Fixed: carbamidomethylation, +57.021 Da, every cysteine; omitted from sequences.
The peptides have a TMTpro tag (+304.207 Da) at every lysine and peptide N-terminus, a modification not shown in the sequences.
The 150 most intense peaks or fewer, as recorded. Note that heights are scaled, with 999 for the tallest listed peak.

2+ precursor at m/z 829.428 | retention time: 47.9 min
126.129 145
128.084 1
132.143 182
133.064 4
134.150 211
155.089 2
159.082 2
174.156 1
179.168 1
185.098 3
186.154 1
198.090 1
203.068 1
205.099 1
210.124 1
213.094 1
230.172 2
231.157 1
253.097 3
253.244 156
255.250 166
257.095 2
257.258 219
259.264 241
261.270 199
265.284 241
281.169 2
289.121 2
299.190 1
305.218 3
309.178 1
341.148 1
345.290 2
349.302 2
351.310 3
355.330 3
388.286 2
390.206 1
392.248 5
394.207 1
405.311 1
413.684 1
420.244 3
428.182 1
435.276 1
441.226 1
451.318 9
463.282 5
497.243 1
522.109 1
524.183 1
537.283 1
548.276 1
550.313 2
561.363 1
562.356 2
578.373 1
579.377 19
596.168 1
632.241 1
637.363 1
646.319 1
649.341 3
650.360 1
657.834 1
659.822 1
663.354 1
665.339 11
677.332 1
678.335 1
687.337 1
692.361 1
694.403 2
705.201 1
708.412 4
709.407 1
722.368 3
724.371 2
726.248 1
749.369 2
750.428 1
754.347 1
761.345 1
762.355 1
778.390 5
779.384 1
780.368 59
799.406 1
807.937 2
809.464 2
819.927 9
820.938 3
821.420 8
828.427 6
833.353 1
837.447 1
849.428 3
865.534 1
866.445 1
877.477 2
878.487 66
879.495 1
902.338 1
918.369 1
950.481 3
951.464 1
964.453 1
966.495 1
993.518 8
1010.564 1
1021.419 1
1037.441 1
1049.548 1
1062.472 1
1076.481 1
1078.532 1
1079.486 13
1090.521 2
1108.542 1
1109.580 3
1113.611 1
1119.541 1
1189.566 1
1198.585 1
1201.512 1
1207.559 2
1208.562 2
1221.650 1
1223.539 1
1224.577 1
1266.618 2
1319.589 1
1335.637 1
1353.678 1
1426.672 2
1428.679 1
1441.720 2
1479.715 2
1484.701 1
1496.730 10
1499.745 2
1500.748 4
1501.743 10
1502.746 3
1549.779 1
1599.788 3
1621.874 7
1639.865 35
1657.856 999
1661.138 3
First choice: SASDDPSDQK, 0.90
Modifications: only the fixed ones
Theoretical neutral mass: 1656.8452 Da
Share of listed intensity explained: 54%
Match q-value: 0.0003
Precursor neutral mass: 1656.841 Da
Assigned peaks: 126.129: reporter ion; 132.143: reporter ion; 134.150: reporter ion; 392.248: b1; 451.318: y1; 463.282: b2; 550.313: b3; 561.363: y2-H2O; 562.356: y2-NH3; 579.377: y2; 665.339: b4; 694.403: y3; 762.355: b5-H2O; 780.368: b5; 878.487: y5; 879.495: y5 13C; 964.453: b7; 993.518: y6; 1079.486: b8; 1090.521: y7-H2O; 1108.542: y7; 1266.618: y9; 1657.856: precursor

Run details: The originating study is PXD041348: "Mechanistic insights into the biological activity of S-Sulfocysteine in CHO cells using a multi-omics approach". The material is from Cricetulus griseus. Recorded for this sample: run type: fraction series; strain: CHO-K1 GS; material: cells; extract: tryptic peptides, high pH reversed-phase fraction; fraction: fraction 1. The proteins had been digested by trypsin. Instrument | timsTOF Pro.